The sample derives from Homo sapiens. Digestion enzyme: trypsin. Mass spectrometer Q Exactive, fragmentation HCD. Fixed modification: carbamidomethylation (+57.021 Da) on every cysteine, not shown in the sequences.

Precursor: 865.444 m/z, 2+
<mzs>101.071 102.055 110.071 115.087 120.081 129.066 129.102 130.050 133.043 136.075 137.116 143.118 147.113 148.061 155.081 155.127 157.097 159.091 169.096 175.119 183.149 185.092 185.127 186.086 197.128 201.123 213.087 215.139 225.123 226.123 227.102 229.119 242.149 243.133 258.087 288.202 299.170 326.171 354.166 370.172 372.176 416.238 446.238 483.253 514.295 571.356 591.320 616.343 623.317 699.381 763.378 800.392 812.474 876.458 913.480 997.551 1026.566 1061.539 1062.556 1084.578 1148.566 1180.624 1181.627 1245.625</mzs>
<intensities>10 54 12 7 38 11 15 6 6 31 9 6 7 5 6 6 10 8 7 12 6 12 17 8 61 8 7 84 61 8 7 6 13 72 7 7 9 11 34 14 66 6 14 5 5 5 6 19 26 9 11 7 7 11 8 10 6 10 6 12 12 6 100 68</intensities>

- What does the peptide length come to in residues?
  Length: 15 residues.

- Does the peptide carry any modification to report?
  Yes. What should be reported: oxidation on M10 and a heavy SILAC label on R15.

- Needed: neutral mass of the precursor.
  Result 1728.873 Da; calc: (m/z − 1.00728) × 2.

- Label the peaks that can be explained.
  185.127 → y1
299.170 → y2
446.238 → y3
616.343 → y5
763.378 → y6
876.458 → y7
1061.539 → y9
1148.566 → y10
1245.625 → y11
623.317 → y11²⁺
243.133 → b2
372.176 → b3
699.381 → y6-CH4SO
1084.578 → y10-CH4SO
1181.627 → y11-CH4SO
591.320 → y11-CH4SO²⁺
225.123 → b2-H2O
354.166 → b3-H2O
102.055 → a1
215.139 → a2
157.097 → int. PS-CO
185.092 → int. PS
186.086 → int. GQ
242.149 → int. QL
370.172 → int. PSGQ
483.253 → int. PSGQL
101.071 → Imm-Q
120.081 → Imm-F

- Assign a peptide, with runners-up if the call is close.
  - EIELPSGQLM(ox)GLFNR(+10) - almost certain

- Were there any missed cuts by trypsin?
  No missed cleavages.

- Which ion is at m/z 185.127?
  The signal at m/z 185.127 is annotated y1: the last residue (R), charge 1+.

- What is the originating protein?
  RNA cytidine acetyltransferase (NAT10, Q9H0A0), residues 883 to 897.

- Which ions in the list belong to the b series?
  b2 and b3.